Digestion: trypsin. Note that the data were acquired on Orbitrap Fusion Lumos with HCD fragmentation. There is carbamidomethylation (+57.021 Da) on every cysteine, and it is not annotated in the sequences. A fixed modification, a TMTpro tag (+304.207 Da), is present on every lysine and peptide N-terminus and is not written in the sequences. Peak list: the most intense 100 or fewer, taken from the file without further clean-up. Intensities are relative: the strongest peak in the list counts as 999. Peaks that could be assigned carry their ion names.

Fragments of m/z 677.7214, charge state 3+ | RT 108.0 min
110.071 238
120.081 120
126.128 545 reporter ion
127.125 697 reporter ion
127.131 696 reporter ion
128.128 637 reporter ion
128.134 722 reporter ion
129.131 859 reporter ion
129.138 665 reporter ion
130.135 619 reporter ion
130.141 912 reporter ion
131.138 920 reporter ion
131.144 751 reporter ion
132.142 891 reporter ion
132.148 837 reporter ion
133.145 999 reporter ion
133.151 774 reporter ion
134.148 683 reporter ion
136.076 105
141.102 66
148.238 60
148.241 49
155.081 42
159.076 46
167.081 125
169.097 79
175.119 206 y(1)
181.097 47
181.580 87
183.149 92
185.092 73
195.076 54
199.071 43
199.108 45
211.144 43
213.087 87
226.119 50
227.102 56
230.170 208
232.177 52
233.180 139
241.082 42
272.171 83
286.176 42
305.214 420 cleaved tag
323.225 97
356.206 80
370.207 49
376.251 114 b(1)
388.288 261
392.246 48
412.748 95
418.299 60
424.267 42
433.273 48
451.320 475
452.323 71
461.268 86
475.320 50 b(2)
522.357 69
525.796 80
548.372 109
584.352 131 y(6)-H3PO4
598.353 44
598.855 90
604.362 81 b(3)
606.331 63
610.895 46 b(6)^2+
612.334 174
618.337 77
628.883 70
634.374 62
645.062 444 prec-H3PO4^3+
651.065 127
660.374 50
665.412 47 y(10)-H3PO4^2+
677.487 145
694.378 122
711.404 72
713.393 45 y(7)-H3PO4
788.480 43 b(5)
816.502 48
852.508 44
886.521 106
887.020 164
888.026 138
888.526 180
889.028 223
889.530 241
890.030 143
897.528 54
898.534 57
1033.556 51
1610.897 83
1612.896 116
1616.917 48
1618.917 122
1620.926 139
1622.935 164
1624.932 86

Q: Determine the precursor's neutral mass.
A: It comes to 2030.142 Da, via (m/z − 1.00728) × 3.

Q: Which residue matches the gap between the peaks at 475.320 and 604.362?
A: The residue matching the gap of 129.042 is glutamate (E), residue mass 129.043.

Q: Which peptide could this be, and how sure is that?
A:
1. AVEALKEAGS[Phospho]IVR 99%

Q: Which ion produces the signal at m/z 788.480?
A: The peak at m/z 788.480 comes from b(5), that is, the first 5 residues (AVEAL), charge 1+.

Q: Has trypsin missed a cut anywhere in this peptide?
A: Yes, 1; the enzyme did not cut after K6.

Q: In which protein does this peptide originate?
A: Disks large homolog 2 (DLG2, Q15700), residues 166 to 178; number of other genes with the same peptide: 2.